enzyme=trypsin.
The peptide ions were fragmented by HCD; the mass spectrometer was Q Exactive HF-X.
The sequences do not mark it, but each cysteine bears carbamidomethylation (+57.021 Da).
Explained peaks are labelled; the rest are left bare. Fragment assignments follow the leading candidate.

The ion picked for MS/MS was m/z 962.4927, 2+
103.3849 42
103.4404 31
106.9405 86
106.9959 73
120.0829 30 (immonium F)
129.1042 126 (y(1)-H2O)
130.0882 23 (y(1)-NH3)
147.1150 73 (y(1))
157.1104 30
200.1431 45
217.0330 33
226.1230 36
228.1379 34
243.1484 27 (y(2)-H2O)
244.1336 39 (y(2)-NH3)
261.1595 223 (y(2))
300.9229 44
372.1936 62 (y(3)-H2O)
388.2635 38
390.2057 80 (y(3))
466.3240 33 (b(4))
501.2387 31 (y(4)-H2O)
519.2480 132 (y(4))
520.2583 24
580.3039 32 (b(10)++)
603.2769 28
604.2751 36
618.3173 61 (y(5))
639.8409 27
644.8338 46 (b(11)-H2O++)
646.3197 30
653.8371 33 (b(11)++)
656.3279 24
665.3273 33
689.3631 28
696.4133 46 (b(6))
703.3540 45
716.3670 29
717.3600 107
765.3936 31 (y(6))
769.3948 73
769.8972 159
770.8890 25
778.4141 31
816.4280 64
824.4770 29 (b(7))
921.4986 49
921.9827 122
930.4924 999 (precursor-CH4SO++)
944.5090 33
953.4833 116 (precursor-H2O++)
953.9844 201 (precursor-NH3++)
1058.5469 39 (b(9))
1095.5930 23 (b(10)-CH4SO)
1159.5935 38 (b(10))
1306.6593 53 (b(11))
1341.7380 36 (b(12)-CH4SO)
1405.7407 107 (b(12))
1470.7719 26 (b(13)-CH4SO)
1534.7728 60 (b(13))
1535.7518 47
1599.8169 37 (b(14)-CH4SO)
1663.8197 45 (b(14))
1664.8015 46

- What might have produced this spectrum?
  - RPVITEQSM[+15.9949]TFVEENK (99%)

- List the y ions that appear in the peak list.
  y1, y2, y3, y4, y5 and y6.

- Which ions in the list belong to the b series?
  b4, b6, b7, b9, b10, b11, b12, b13 and b14.

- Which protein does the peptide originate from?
  Large ribosomal subunit protein uL23 (rplW, A0A1D2LV84, Brochothrix thermosphacta), residues 9 to 24.